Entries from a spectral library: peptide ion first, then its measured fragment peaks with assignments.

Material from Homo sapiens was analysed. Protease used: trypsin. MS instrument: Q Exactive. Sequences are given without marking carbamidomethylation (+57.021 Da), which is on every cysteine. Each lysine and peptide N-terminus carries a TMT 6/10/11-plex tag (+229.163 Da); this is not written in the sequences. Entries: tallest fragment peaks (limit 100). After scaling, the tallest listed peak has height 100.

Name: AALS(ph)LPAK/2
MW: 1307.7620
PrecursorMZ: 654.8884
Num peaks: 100
110.071 34
112.086 3
120.081 5
136.076 7
141.102 5
157.097 2
158.092 2
167.081 3
169.097 3
173.149 10
175.119 5
175.156 4
181.096 2
183.149 4
185.055 2
185.092 2
185.164 2
186.153 8
188.159 4
195.112 2
199.107 2
201.123 3
216.041 7
229.166 2
230.170 100 tag ion
239.113 3
245.077 2
248.180 14
254.077 2
272.686 6
273.212 8 a1
280.220 2
301.207 14 b1
313.243 4
315.259 3
317.202 2
330.270 3
331.240 3
331.733 9
343.254 8
344.248 11 a2
366.177 2
372.244 15 b2
376.275 44 y1
380.241 45
386.260 2
390.246 2
399.893 3
400.226 3
415.285 7
415.760 5
424.221 3
442.321 6
447.311 27 y2
466.283 3
473.328 2
480.281 8
485.327 6 b3
491.302 3
494.272 2
505.318 3
508.790 5
516.333 2
528.370 3
530.314 2
543.302 2
544.329 3
544.364 50 y3
554.348 13 b4-H3PO4
572.359 7
577.813 2
602.354 3
604.354 4
605.898 24 precursor-H3PO4(2+)
614.904 19
626.824 2
635.327 9
635.828 11
639.011 2
639.437 10 y4-H2O
648.343 3
648.676 3
657.451 5 y4
667.433 11 b5-H3PO4
672.879 2
685.445 4
700.349 4
726.471 5 y5-H3PO4
759.474 4
788.437 2
839.554 2 y6-H3PO4
910.591 4 y7-H3PO4
928.601 2
961.549 4
981.624 2
1053.666 2
1054.666 5
1056.671 10
1072.674 2
1074.685 2
Probability correct: 99%

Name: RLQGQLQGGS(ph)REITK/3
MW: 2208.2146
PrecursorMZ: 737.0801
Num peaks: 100
110.071 60
112.086 3 imm. R-NH3
115.086 4
136.076 6
139.086 3
158.092 3
158.136 5
159.133 5
167.081 4
175.119 12
175.156 5
176.159 11
183.149 3
185.091 3
188.159 12
223.155 8
226.118 3
230.170 84 tag ion
247.177 5
247.197 3
248.180 100
251.150 5
275.124 3
284.157 3
301.207 3
317.202 3
318.669 3
339.052 12
341.193 8
342.176 6
344.249 10
357.062 7
359.203 16
362.184 4
369.243 5
370.199 5
376.275 27 y1
386.272 7 b1
406.750 3 b5(2+)
415.797 4
422.768 3
430.249 9
438.279 3 y5(2+)
449.296 3
472.287 8
473.292 9
473.328 4
477.322 12 y2
482.328 3 b2-NH3
487.287 7
489.360 4
527.322 5 b7(2+)
535.817 4
554.361 4
567.309 3
586.410 8
587.298 3
587.424 3
588.366 4
590.408 6 y3
591.336 3
605.309 5
609.345 12
610.388 4 b3-NH3
652.044 3
655.436 3
688.392 3
692.741 4
694.415 3
698.413 5
698.743 28
701.443 4 y4-H2O
704.087 5
704.419 41 precursor-H3PO4(3+)
710.422 11
719.446 8 y4
739.413 3
746.403 5
752.912 3
784.489 3
795.467 7 b5-NH3
812.495 4 b5
858.413 3
863.495 4 y14-H3PO4(2+)
868.981 3
877.498 7
897.582 4
913.527 4
941.541 3
945.580 4
960.036 6
968.054 3
968.550 17
969.049 23
973.566 5
977.064 20
977.562 32
986.067 3
986.568 5
1041.587 4
Probability correct: 99%

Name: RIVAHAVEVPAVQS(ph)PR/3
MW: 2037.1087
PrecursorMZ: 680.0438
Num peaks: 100
110.071 36 imm. H
112.087 3 imm. R-NH3
140.081 3
141.102 8 internal PA-CO
143.118 5 internal VA-CO
158.092 3 y1-NH3
167.081 4
169.097 16 internal PA
171.113 5 internal VA
173.149 2
175.119 15 y1
181.108 3 internal AH-CO
193.639 2 b1(2+)
209.103 4 internal AH
215.117 2
229.118 3 internal VE
230.170 12 tag ion
248.180 10
250.119 4
254.160 2 y2-H2O
255.145 6 y2-NH3
268.165 7 internal VPA
272.171 41 y2
281.160 2
285.717 4
295.139 3
299.715 2 b3(2+)
300.154 2 internal AVE
321.236 6
324.166 6
335.234 6 b4(2+)
341.193 4 y3-H3PO4
344.249 5
368.708 3 y7-H3PO4(2+)
369.242 3
376.275 4
381.252 6
381.769 4
386.269 6 b1
389.264 2
389.765 67
391.208 2
392.192 3
395.249 13 b5-NH3(2+)
395.769 4
396.223 3 internal PAVQ
403.263 5
403.763 100 b5(2+)
417.287 6
425.284 18
430.768 8 b6-NH3(2+)
435.197 4
438.785 3
439.281 83 b6(2+)
452.224 5
469.250 6 y4-H3PO4
471.360 2 a2
473.328 3
474.818 13
482.328 5 b2-NH3
488.320 3
488.815 30 b7(2+)
499.355 2 b2
539.340 11
544.825 2 b8-NH3(2+)
552.837 2
553.337 52 b8(2+)
562.297 2
568.319 7 y5-H3PO4
570.427 3 a3
581.397 9 b3-NH3
588.873 3
598.422 5 b3
602.872 7 b9(2+)
639.356 13 y6-H3PO4
641.465 8 a4
652.433 20 b4-NH3
669.459 19 b4
686.917 2 b11(2+)
719.382 6
736.408 70 y7-H3PO4
754.419 12
778.523 5 a5
789.492 2 b5-NH3
806.520 7 b5
834.387 2 y7
835.476 12 y8-H3PO4
849.557 4 a6
853.486 2
877.555 5 b6
946.508 3
948.625 4 a7
964.519 16 y9-H3PO4
976.622 2 b7
982.529 2
1063.585 9 y10-H3PO4
1077.673 8 a8
1105.666 11 b8
1134.621 5 y11-H3PO4
1176.734 4
Probability correct: 99%

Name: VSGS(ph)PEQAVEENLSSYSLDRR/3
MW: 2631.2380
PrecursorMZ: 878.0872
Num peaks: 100
110.071 9
112.086 9 imm. R-NH3
115.086 8
116.070 10
120.080 14
136.075 12 imm. Y
136.589 6
139.086 6
141.102 14
155.081 11
158.092 7 y1-NH3
159.091 9
166.113 29 y2(2+)
167.081 8
169.096 16
171.112 8
173.128 8
175.119 64 y1
175.156 7
176.159 15
181.096 15
183.148 11
185.092 8
188.159 12
195.076 12
199.107 15
200.138 6
211.143 6
213.086 11
226.118 7
227.102 22
229.118 6
230.169 100 tag ion
230.180 8
241.081 22
248.180 17
251.102 5
259.092 9
271.187 10
272.171 8
282.180 11
289.197 6
296.123 8
301.243 22 a1
306.188 38
311.181 9
313.209 12 y2-H2O
314.193 17 y2-NH3
320.124 8
320.186 26
329.238 23 b1
331.219 39 y2
342.128 35
355.124 10 internal EEN-H2O
355.161 13 internal PEQ
370.709 5
373.134 7 internal EEN
376.274 39
384.707 17
402.255 6
413.166 12
416.270 18 b2
418.629 6
426.197 9 internal PEQA
429.221 6 y3-NH3
448.734 31 y7(2+)
463.308 11
473.291 19 b3
473.327 22
484.255 9
490.318 6
542.312 80 b4-H3PO4
560.323 40
569.295 6
572.395 7
609.307 9
629.336 10 y5-NH3
636.329 12
639.366 5 b5-H3PO4
646.362 6 y5
673.371 6
740.413 15
768.406 24 b6-H3PO4
786.417 17
866.384 20 b6
896.463 18 y7
904.491 6
923.451 6
965.467 7
966.465 22 y8-NH3
967.489 15
968.505 6
985.513 9
988.476 6 y17-NH3(2+)
1189.068 7
1190.082 7
1198.585 12
1305.611 6
1308.923 7
1451.673 9 y12-NH3
Probability correct: 85%
Could also be: VSGSPEQAVEENLS(ph)SYSLDRR (prob. 10%)

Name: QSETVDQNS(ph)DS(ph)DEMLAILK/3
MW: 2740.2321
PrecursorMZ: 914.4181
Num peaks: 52
113.413 7
120.080 15
137.529 5
138.054 7
153.468 5
157.132 6 internal LA-CO
168.533 5
169.076 5
185.128 7 internal LA
201.590 8
217.137 10
221.656 7
230.170 55 tag ion
244.092 8 internal DQ
248.180 11
274.449 6
286.454 6
331.254 6
352.076 8
358.228 20 b1
369.105 11
376.275 100 y1
387.059 6
417.505 6
452.177 8
458.053 7
473.326 10
489.359 100 y2
574.302 33 b3
595.163 7
602.443 50 y3
613.172 7
621.047 7
639.733 7
657.341 12 b4-H2O
673.478 53 y4
675.349 52 b4
746.425 15 a5
756.401 11 b5-H2O
759.560 7
774.414 38 b5
786.562 23 y5
805.780 7
846.823 7
889.443 59 b6
989.505 8 a7
1017.497 38 b7
1034.532 10
1056.304 7
1131.540 6 b8
1205.646 7
1931.783 8
Probability correct: 99%